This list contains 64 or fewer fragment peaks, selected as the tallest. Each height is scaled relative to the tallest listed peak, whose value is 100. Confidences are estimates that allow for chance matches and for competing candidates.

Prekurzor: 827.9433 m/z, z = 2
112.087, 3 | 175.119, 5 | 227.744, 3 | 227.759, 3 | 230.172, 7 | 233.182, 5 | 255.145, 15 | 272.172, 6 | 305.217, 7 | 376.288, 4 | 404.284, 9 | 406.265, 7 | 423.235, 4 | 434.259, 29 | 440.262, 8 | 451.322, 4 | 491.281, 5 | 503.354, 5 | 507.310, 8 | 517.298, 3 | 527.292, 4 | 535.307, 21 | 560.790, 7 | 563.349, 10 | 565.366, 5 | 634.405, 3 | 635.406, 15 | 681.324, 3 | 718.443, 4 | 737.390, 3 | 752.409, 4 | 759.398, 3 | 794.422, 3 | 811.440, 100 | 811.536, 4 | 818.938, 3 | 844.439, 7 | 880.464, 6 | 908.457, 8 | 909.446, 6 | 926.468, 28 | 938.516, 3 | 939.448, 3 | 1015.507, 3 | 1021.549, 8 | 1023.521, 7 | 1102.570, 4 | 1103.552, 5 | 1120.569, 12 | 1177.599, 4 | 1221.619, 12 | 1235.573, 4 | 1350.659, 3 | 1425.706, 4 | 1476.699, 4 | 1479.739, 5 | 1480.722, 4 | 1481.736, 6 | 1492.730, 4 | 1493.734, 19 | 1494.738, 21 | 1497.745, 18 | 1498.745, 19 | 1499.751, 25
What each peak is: 175.119 y1, 272.172 y2, 440.262 y4, 527.292 y5, 811.440 y8, 926.468 y9, 1023.521 y10, 1120.569 y11, 560.790 y11 2+, 1221.619 y12, 434.259 b1, 535.307 b2, 844.439 b5, 1015.507 b7, 255.145 y2-NH3, 423.235 y4-NH3, 737.390 y7-NH3, 794.422 y8-NH3, 908.457 y9-H2O, 909.446 y9-NH3, 1102.570 y11-H2O, 1103.552 y11-NH3, 517.298 b2-H2O, 406.265 a1, 507.310 a2, 818.938 precursor-H2O 2+, 112.087 immonium R-NH3
ID: (tmtpro)-ETPPN(deam)GNLSPAPR - confident, 99%
Modifications: a TMTpro tag on the N-terminus and deamidation on N5
Chemical formula: C65[13C]7H116N18[15N]2O24
Calculated mass: 1653.8647 Da
Precursor mass error: +4.4 ppm
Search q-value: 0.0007
From protein: Protein PRRC2A (PRRC2A, P48634)
Organism: Homo sapiens
Order not fixed by the main ion series: G6-N7, P10-A11

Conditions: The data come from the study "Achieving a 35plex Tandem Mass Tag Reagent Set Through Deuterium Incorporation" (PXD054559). Species sampled: Homo sapiens. Conditions of this sample: material: cells. Digestion enzyme: trypsin. Dissociation method: HCD.